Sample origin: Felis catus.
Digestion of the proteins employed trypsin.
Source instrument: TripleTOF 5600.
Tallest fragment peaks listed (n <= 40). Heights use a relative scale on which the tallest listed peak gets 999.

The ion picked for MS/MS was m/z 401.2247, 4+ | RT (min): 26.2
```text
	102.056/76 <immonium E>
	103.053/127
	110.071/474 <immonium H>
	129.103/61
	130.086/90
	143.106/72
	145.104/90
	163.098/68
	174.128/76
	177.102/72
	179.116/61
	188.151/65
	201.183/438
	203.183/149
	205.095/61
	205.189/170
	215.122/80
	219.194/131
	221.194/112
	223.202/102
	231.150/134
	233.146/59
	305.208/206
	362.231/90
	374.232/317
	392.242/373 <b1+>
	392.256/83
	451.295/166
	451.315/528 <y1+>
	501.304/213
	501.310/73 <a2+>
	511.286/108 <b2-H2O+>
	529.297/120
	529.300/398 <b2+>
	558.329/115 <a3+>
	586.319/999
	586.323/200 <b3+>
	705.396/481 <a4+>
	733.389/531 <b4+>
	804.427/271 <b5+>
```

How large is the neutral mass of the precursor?
1600.870 Da, from (m/z − 1.00728) × 4.

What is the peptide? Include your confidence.
(+304.21)-SHGFAAEFK(+304.21) [99%]